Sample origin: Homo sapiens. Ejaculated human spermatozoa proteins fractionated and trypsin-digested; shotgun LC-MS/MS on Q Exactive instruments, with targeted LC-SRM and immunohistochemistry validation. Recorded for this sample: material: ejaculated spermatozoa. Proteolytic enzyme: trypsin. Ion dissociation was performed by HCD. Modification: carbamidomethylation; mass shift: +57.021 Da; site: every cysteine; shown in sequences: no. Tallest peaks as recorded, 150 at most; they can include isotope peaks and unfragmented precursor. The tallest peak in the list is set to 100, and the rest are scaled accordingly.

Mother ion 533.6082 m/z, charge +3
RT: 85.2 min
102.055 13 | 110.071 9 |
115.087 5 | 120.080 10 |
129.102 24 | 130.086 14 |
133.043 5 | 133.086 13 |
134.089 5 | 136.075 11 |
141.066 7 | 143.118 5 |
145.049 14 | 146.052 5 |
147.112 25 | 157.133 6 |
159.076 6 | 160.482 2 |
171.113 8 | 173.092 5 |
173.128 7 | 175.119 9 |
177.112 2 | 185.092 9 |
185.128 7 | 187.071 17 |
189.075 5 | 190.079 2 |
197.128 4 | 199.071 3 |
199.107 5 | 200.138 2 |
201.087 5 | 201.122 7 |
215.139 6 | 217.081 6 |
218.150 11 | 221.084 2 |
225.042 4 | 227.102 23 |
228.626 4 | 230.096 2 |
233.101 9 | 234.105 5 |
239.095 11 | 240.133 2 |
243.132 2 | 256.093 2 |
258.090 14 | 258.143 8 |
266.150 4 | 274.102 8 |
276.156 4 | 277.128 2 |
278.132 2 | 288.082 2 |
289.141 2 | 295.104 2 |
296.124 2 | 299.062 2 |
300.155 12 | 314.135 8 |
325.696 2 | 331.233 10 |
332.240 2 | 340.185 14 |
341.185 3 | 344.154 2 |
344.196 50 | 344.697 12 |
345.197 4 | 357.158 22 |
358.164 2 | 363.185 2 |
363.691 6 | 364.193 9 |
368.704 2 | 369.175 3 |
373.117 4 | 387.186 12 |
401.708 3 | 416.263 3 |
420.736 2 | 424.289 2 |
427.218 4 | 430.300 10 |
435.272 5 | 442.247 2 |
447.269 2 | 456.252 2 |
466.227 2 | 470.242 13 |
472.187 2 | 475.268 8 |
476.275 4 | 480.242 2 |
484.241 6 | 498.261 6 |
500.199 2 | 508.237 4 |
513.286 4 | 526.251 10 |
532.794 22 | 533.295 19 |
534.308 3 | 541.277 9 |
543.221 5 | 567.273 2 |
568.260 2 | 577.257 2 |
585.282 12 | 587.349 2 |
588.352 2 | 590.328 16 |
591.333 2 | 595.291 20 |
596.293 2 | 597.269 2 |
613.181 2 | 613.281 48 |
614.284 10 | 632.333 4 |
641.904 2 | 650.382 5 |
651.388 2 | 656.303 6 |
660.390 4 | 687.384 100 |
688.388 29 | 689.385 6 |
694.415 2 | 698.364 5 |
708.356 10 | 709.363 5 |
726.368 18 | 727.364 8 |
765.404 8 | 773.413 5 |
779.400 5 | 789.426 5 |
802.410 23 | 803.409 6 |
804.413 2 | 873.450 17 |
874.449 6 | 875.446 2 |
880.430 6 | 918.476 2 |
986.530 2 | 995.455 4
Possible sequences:
#1 LGESPELADPCVLAK: 0.99
Molecular formula: C69H115N17O24S; Calculated mass: 1597.8022 Da; Mass error: +0.4 ppm; Share of listed intensity explained: 64%; Bonds covered: 13 of 14; Organism: Homo sapiens; Precursor neutral mass: 1597.803 Da
Fragment matches: imm E at 102.055, y1-H2O at 129.102, y1-NH3 at 130.086, imm C(cam) at 133.043, a2 at 143.118, y1 at 147.112, int LA-CO at 157.133, int GE-CO at 159.076, b2 at 171.113, int SP at 185.092, int LA at 185.128, int GE at 187.071, int ES-H2O at 199.071, int PE-CO at 199.107, y2-H2O at 200.138, y2-NH3 at 201.122, int EL-CO at 215.139, int ES at 217.081, y2 at 218.150, int PE at 227.102, int PC-CO at 230.096, int EL at 243.132, int GES-H2O at 256.093, int PC at 258.090, int GES at 274.102, int ESP-H2O at 296.124, b3 at 300.155, int ESP at 314.135, y3 at 331.233, int PEL at 340.185, int PEL 13C at 341.185, y6(2+) at 344.196, y6(2+) 13C at 344.697, y6(2+) 13C2 at 345.197, int PCV at 357.158, int PCV 13C at 358.164, b4-H2O at 369.175, int DPC at 373.117, b4 at 387.186, y7(2+) at 401.708, int SPEL at 427.218, y4 at 430.300, b5-H2O at 466.227, int PCVL at 470.242, int DPCV at 472.187, b5 at 484.241, int PELAD at 526.251, int PCVLA at 541.277, y5 at 590.328, y5 13C at 591.333, b6 at 613.281, b6 13C at 614.284, y6 at 687.384, y6 13C at 688.388, b7-H2O at 708.356, b7-H2O 13C at 709.363, b7 at 726.368, b8-H2O at 779.400, y7 at 802.410, y7 13C at 803.409, y7 13C2 at 804.413, y8 at 873.450, y8 13C at 874.449, y8 13C2 at 875.446, y9 at 986.530